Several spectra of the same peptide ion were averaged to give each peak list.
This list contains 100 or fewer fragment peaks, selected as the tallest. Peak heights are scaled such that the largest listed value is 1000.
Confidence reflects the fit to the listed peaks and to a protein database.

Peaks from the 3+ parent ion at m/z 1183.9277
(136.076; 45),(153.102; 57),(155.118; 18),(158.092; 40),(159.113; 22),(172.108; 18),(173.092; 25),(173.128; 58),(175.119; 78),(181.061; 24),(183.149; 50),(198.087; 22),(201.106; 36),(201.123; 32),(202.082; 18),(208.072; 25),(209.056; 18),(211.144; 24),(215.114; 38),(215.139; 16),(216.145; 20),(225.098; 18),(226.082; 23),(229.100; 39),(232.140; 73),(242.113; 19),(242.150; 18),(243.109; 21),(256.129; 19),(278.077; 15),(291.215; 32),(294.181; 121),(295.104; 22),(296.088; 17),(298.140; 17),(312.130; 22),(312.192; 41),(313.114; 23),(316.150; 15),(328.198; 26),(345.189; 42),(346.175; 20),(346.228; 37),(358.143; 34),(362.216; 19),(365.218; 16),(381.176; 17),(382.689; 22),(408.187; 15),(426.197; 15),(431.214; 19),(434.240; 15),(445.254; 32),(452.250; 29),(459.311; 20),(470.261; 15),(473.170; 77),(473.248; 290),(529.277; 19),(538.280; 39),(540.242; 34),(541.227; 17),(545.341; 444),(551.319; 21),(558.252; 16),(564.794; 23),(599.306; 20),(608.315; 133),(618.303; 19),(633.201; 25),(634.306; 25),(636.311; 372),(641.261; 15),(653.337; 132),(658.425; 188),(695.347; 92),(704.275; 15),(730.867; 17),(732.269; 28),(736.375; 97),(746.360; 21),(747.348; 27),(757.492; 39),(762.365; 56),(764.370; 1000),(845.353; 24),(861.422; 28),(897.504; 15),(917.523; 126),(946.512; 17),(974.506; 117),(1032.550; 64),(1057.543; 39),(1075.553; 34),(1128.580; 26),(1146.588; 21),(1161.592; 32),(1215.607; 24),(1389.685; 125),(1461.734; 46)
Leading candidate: (+144.10)-AEQYQPLTASVSLQNSLDAPMEDC(+57.02)VISILGR 99%
Intensity explained: 79%
Cleavages seen: 19 of 30
Order taken from the database: S10-D18, P20-M21, S27-L29
Identified fragments: 175.12 = y1 +R; 232.14 = y2 +G; 545.34 = y5 +SIL; 658.43 = y6 +I; 757.49 = y7 +V; 917.52 = y8 +C(+57.02); 1032.55 = y9 +D; 1161.59 = y10 +E; 1389.69 = y12 +PM; 695.35 = y12++; 730.87 = y13++ +A; 216.15 = b1 +(+144.10)-A; 345.19 = b2 +E; 473.25 = b3 +Q; 636.31 = b4 +Y; 764.37 = b5 +Q; 861.42 = b6 +P; 974.51 = b7 +L; 1075.55 = b8 +T; 1146.59 = b9 +A; 158.09 = y1-NH3; 215.11 = y2-NH3; 328.20 = y3-NH3; 618.30 = b4-H2O; 746.36 = b5-H2O; 747.35 = b5-NH3; 1057.54 = b8-H2O; 1128.58 = b9-H2O; 1215.61 = b10-H2O; 445.25 = a3; 608.32 = a4; 736.38 = a5; 946.51 = a7; 173.09 = TA internal; 173.13 = SL-CO internal; 183.15 = PL-CO internal; 201.11 = PM-CO internal; 201.12 = SL internal; 202.08 = NS internal; 211.14 = PL internal; 215.14 = LT internal; 229.10 = PM internal; 242.15 = LQ internal; 243.11 = QN internal; 294.18 = PLT-H2O internal; 298.14 = SLD-H2O internal; 312.19 = PLT internal; 316.15 = SLD internal; 358.14 = PME internal; 470.26 = PLTAS internal; 473.17 = PMED internal; 633.20 = PMEDC(+57.02) internal; 732.27 = PMEDC(+57.02)V internal; 136.08 = imm Y

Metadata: Derived from Plasmodium falciparum. Precursor fragmentation: HCD.